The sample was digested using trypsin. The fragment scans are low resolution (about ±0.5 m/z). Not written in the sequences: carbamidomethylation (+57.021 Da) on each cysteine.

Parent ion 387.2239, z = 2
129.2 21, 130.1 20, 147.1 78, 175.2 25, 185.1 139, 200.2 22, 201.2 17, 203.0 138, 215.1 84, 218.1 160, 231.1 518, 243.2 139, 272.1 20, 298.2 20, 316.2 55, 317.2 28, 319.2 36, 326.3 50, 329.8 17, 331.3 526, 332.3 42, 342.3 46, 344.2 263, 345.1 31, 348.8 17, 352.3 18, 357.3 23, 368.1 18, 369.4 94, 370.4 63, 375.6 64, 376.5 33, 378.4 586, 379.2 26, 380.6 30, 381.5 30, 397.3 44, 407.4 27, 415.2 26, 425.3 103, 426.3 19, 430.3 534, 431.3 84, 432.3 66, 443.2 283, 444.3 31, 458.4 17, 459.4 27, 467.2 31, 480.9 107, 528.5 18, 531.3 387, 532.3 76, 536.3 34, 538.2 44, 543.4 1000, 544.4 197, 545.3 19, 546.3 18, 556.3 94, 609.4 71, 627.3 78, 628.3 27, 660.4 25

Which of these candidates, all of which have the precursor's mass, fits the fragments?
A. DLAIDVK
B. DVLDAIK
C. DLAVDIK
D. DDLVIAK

Answer: D, DDLVIAK.

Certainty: very strong
Identified fragments:
129.2,y1-H2O
147.1,y1
203.0,a2
218.1,y2
231.1,b2
316.2,a3
331.3,y3
344.2,b3
378.4,parent-H2O^2
415.2,a4
425.3,b4-H2O
426.3,b4-H2O isotope
430.3,y4
431.3,y4 isotope
443.2,b4
444.3,b4 isotope
538.2,b5-H2O
543.4,y5
544.4,y5 isotope
556.3,b5
609.4,b6-H2O
627.3,b6
628.3,b6 isotope